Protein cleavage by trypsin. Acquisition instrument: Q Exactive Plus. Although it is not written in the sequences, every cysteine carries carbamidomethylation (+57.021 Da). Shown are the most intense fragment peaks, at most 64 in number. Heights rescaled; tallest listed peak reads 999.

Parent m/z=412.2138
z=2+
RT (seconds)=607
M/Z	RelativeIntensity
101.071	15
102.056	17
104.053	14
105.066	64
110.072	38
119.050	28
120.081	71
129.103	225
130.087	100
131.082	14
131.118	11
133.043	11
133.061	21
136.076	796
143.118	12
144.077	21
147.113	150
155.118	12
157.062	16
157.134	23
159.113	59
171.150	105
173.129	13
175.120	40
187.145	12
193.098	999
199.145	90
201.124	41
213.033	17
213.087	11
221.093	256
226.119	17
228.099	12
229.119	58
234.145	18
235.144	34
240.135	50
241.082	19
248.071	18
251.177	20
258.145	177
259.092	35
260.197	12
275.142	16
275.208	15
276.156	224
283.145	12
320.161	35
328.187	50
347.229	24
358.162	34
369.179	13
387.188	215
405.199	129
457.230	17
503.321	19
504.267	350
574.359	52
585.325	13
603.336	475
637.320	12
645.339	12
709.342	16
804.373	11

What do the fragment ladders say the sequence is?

For the precursor at m/z 412.2138 in charge state 2+, the neutral mass is 822.413 Da.

y series, read from the C-terminus, starting from water plus a proton (19.018):
y1 147.113: +128.095 = K
y2 276.156: +129.043 = E
y3 405.199: +129.043 = E
y4 504.267: +99.068 = V
y5 603.336: +99.069 = V
From the last y ion to the intact peptide (MH+): 220.08 = possibly G + Y

From a start of one proton (1.007), the b ions read from the N-terminal end:
b2 221.093: +220.086 = possibly G + Y
b3 320.161: +99.068 = V

Sequence with mass gaps: <220.086>VVEEK.

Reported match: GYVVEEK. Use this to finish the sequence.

220.086 = GY (calculated 220.085)
Its calculated mass is 822.412 Da, and the precursor gives 822.413.

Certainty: near certain
Interpreted peaks: 102.06 imm(E), 129.10 y1-H2O, 130.09 y1-NH3, 136.08 imm(Y), 147.11 y1, 171.15 internal-VV-CO, 193.10 a2, 199.15 internal-VV, 201.12 internal-VE-CO, 221.09 b2, 229.12 internal-VE, 241.08 internal-EE-H2O, 258.15 y2-H2O, 259.09 internal-EE, 276.16 y2, 320.16 b3, 328.19 internal-VVE, 358.16 internal-VEE, 387.19 y3-H2O, 405.20 y3, 457.23 internal-VVEE, 504.27 y4, 585.33 y5-H2O, 603.34 y5